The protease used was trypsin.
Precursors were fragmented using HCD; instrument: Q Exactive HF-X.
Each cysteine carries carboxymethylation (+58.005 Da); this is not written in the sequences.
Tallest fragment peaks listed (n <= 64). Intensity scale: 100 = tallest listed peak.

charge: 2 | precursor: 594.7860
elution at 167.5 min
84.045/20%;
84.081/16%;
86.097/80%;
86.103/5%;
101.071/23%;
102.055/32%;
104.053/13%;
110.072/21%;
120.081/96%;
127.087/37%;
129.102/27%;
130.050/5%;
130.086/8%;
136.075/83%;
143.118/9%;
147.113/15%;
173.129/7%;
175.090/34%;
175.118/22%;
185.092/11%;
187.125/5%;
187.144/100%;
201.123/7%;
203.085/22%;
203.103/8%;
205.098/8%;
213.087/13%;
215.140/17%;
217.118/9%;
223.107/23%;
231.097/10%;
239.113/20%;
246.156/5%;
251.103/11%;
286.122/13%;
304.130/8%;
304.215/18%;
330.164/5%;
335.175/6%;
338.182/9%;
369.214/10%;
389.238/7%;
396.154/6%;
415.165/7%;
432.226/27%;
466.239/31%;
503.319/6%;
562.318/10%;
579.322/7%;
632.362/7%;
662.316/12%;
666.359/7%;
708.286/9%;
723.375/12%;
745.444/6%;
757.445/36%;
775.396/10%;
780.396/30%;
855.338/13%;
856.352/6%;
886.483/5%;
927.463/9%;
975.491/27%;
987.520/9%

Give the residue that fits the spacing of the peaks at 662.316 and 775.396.
Gap of 113.080 observed, consistent with residue mass 113.084 for leucine or isoleucine (L/I).

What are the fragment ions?
- Imm-E-H2O, 84.045
- Imm-K-NH3, 84.081
- Imm-L/I, 86.097
- Imm-E, 102.055
- Imm-M, 104.053
- y1-H2O, 129.102
- y1-NH3, 130.086
- Imm-Y, 136.075
- y1, 147.113
- a2, 223.107
- b2, 251.103
- PGM internal, 286.122
- y3, 335.175
- b3-H2O, 396.154
- EPGM internal, 415.165
- y4, 432.226
- y6, 662.316
- y7, 775.396

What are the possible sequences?
1. YSYLTEPGMK [99%]
Probably mixed in: AMTEPSALIEK, 2+, precursor 595.31. Ions: b2 203.085, b3 304.130, y3 389.238, y7 757.445, y8 886.483